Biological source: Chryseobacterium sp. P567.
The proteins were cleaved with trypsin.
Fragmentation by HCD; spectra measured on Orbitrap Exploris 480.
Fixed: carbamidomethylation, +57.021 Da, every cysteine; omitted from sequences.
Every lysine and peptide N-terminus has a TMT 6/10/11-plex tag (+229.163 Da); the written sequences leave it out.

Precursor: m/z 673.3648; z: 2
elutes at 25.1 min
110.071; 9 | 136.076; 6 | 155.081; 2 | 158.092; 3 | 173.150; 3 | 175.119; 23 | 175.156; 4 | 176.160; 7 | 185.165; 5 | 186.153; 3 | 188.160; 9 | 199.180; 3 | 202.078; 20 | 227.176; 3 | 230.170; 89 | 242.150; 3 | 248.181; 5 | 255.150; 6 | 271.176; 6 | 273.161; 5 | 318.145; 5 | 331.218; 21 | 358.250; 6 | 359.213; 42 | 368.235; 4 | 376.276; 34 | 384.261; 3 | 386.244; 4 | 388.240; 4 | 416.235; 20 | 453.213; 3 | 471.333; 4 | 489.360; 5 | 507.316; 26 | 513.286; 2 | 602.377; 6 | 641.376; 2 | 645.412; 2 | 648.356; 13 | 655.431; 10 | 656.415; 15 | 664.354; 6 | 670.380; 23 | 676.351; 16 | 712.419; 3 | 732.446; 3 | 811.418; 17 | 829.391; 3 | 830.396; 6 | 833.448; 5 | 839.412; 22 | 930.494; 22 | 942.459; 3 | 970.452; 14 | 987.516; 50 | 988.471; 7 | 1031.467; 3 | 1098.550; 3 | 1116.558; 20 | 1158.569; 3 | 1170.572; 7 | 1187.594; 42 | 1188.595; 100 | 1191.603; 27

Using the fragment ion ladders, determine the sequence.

Given a precursor m/z of 673.3648 and a charge of 2+, the neutral mass equals 1344.715 Da.

Series: y; read from: C-terminus; start: water plus a proton (19.018):
y1 376.276: +357.258 = K(+229.16)
y2 507.316: +131.040 = M
y3 670.380: +163.064 = Y
y4 833.448: +163.068 = Y
y5 930.494: +97.046 = P
y6 987.516: +57.022 = G
Remaining mass between the last y ion and MH+: 358.21 = E with the terminal +229.16

b series (read from the N-terminus; start 1.007, a proton):
b1 359.213: +358.206 = E with the terminal +229.16
b2 416.235: +57.022 = G
b3 513.286: +97.051 = P
b4 676.351: +163.065 = Y
b5 839.412: +163.061 = Y
b6 970.452: +131.040 = M
Last b ion to whole peptide (MH+, less water): 357.26 = K(+229.16)

This spectrum was matched to EGPYYMK, which has a computed mass of 1344.715 Da.

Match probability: 99%
Labelled peaks: 376.276 [y1], 507.316 [y2], 670.380 [y3], 833.448 [y4], 930.494 [y5], 987.516 [y6], 359.213 [b1], 416.235 [b2], 513.286 [b3], 676.351 [b4], 839.412 [b5], 970.452 [b6], 331.218 [a1], 388.240 [a2], 648.356 [a4], 811.418 [a5], 942.459 [a6], 664.354 [parent-H2O²⁺], 318.145 [GPY internal], 136.076 [immonium Y], 230.170 [cleaved tag]